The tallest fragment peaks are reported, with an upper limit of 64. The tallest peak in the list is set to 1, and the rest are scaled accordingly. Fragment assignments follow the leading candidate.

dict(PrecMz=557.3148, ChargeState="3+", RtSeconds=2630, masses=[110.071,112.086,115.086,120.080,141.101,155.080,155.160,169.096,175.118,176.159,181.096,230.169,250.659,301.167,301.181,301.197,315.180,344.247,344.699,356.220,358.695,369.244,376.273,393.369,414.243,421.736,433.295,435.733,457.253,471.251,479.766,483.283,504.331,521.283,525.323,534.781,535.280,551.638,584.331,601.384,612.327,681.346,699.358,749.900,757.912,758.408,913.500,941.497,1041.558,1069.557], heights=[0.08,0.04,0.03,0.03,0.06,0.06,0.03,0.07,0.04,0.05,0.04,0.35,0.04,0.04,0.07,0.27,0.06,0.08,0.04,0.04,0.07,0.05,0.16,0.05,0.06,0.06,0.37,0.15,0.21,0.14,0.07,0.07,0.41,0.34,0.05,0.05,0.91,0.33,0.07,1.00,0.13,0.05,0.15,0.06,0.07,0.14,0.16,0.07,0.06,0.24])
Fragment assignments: 376.273 y1 | 433.295 y2 | 504.331 y3 | 601.384 y4 | 301.197 y4++ | 250.659 b2++ | 315.180 b3++ | 358.695 b4++ | 435.733 b6++ | 941.497 b7 | 471.251 b7++ | 1069.557 b8 | 535.280 b8++ | 483.283 b2-NH3 | 612.327 b3-NH3 | 699.358 b4-NH3 | 913.500 a7 | 1041.558 a8 | 551.638 prec-NH3+++ | 141.101 int PA-CO | 155.080 int PG | 169.096 int PA | 112.086 R-NH3 immonium | 230.169 intact tag
Best match: (+229.16)-RNESPGAQPAGK(+229.16)
Confidence: near certain
Close rivals: none
PTMs: a TMT 6/10/11-plex tag on the N-terminus and a TMT 6/10/11-plex tag on K12 | Formula: C65[13C]8H122N20[15N]2O22 | Calculated monoisotopic mass: 1668.9313 Da | Mass error: -5.2 ppm | Matched intensity: 74% | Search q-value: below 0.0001 | Species: Rattus norvegicus | Precursor neutral mass: 1668.923 Da | Residues whose order the peaks leave open: R1-N2, P5-G6

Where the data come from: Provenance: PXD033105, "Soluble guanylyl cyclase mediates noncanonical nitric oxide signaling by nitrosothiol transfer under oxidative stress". The study's record names Mus musculus and Rattus norvegicus. The digestion used trypsin. Which instrument? Q Exactive HF.